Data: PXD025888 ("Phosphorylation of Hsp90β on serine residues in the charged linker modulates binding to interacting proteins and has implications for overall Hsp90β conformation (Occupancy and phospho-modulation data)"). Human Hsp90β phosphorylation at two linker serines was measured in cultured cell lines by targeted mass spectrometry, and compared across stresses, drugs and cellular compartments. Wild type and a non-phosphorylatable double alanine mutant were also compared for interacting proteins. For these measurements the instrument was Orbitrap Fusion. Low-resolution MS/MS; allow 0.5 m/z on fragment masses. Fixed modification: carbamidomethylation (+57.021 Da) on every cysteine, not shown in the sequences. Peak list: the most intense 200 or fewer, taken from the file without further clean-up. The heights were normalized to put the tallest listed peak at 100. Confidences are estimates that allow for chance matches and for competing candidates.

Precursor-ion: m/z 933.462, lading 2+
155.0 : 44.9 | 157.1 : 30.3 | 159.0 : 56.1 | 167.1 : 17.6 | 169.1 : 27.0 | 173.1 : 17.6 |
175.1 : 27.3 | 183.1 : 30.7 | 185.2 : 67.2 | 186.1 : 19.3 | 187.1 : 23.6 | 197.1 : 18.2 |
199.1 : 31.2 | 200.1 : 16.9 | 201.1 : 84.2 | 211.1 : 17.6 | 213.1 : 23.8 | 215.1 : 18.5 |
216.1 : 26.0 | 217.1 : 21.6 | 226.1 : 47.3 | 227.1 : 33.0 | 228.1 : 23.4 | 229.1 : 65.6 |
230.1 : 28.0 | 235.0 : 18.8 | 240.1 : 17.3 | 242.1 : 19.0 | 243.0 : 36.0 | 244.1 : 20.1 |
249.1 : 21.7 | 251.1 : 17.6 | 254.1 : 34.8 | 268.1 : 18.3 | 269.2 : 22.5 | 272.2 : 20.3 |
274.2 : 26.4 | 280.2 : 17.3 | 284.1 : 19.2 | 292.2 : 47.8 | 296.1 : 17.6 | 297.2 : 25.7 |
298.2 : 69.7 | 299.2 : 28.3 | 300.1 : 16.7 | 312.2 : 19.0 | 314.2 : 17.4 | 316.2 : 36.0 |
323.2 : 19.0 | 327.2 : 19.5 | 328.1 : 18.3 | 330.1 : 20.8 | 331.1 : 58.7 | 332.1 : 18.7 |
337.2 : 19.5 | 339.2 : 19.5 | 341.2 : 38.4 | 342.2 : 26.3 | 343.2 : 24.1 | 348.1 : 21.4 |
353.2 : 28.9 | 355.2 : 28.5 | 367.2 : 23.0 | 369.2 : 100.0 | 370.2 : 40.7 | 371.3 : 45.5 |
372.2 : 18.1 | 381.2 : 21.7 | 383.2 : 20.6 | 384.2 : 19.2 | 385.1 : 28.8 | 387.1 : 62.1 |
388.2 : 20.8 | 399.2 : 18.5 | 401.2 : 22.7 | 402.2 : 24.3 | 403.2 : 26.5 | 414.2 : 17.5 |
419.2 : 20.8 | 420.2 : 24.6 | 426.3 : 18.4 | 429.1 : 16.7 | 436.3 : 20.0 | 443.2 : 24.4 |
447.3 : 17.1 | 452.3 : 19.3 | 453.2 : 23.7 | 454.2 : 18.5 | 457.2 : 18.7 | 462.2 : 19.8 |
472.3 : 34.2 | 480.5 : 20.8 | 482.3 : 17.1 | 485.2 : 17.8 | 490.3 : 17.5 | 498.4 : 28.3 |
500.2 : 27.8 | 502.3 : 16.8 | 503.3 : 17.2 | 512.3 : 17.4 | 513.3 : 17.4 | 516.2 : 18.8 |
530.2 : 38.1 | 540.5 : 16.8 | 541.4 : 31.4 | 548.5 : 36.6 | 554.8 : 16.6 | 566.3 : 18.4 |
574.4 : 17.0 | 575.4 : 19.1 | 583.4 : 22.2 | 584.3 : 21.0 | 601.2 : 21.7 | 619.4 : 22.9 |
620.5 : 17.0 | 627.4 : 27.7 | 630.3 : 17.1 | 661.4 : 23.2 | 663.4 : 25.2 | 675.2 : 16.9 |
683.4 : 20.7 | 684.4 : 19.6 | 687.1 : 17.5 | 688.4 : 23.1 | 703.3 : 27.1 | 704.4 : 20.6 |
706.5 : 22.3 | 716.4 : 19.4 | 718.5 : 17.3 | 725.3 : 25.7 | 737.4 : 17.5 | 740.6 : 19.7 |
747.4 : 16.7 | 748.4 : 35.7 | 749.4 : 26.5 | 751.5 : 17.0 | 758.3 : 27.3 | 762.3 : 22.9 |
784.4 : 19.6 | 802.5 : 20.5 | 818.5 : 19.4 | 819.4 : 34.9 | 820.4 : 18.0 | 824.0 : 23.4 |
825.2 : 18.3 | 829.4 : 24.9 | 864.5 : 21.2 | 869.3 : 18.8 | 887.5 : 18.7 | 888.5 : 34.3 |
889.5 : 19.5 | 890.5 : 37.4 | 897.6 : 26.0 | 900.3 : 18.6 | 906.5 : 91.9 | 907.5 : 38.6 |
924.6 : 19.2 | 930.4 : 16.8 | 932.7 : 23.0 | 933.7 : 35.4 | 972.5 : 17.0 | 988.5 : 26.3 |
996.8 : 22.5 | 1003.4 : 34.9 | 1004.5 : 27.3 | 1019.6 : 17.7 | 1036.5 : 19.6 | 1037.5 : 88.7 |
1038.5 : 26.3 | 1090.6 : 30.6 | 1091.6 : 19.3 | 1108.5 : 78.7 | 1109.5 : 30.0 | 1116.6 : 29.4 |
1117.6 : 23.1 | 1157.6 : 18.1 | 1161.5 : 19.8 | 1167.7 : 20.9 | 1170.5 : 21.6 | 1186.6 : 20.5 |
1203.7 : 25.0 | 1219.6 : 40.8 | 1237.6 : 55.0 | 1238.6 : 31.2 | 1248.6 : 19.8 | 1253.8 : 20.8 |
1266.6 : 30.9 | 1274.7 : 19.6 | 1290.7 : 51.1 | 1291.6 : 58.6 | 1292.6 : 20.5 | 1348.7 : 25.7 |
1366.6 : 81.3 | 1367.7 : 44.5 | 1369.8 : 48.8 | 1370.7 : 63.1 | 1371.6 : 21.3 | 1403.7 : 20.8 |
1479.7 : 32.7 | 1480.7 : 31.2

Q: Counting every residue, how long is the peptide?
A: 17 amino acid residues.

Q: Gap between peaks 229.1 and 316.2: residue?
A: The gap is 87.1, which matches serine (S), residue mass 87.0.

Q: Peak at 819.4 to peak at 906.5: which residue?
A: The residue mass of serine (S) is 87.0, which matches the gap of 87.1.

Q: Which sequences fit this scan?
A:
1. DISAIEEAMSASLQQHK(+8.01): 99%

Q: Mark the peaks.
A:
* 369.2 = b(4)-H2O
* 906.5 = y(8)
* 1037.5 = y(9)
* 201.1 = a(2)
* 1366.6 = y(12)
* 1108.5 = y(10)
* 298.2 = b(3)-H2O
* 229.1 = b(2)
* 387.1 = b(4)
* 1237.6 = y(11)
* 292.2 = y(2)
* 155.0 = y(1)
* 1367.7 = y(12) 13C
* 907.5 = y(8) 13C
* 316.2 = b(3)
* 748.4 = y(6)
* 819.4 = y(7)
* 472.3 = a(5)
* 1479.7 = y(13)
* 1480.7 = y(13) 13C
* 1238.6 = y(11) 13C
* 1109.5 = y(10) 13C
* 500.2 = b(5)
* 758.3 = b(7)
* 403.2 = y(3)-NH3
* 274.2 = y(2)-H2O
* 1038.5 = y(9) 13C
* 829.4 = b(8)
* 420.2 = y(3)
* 402.2 = y(3)-H2O
* 661.4 = y(5)
* 388.2 = b(4) 13C
* 924.6 = precursor-H2O^2
* 820.4 = y(7) 13C
* 211.1 = b(2)-H2O
* 482.3 = b(5)-H2O

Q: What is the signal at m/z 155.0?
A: That peak, m/z 155.0, is y(1): the last residue (K), charge 1+.

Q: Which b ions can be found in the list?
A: b2, b3, b4, b5, b7 and b8.